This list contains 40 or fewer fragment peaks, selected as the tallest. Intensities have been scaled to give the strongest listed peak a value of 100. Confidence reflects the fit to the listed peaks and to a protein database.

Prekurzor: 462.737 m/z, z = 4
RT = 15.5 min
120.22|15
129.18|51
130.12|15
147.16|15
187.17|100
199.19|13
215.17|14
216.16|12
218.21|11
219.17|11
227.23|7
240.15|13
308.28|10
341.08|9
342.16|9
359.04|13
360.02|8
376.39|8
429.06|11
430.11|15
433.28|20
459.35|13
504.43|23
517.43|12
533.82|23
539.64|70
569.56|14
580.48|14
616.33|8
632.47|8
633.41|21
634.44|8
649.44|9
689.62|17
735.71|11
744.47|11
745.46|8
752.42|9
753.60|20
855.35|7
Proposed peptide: TLQQLRQDCEEASKAK (99%)
Modifications: none | Matched intensity: 57% | Protein match: Cingulin (Cgn, P59242) | Species: Mus musculus | Order not shown by the fragments: T1-L2, L5-E10, S13-K14
Marked peaks: [(147.16, "y1"), (218.21, "y2"), (433.28, "y4"), (504.43, "y5"), (633.41, "y6"), (689.62, "y12++"), (753.60, "y13++"), (215.17, "b2"), (129.18, "y1-H2O"), (616.33, "y6-NH3"), (187.17, "a2"), (539.64, "y14-H2O+++ or y14-NH3+++"), (744.47, "y7-H2O or y13-H2O++"), (634.44, "y6 isotope")]

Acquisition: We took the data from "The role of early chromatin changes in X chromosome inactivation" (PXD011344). The sample originates from Mus musculus. The study examines the order of chromatin and transcription changes during X chromosome loss of activity, induced by doxycycline-driven Xist expression in female mouse embryonic stem cells. To find HDAC3 interaction partners, anti-FLAG immunoprecipitations from endogenously 3xFLAG-tagged HDAC3 cells were compared with untagged parental cells by label-free mass spectrometry, in five replicates each. The sample: strain: TX1072 female embryonic stem cell line or derived clone; material: embryonic stem cell nuclear extract; extract: anti-FLAG immunoprecipitation, on-bead digest. Proteolysis: trypsin. Instrument: Orbitrap Fusion; fragmentation: HCD. Low-resolution MS/MS; allow 0.5 m/z on fragment masses.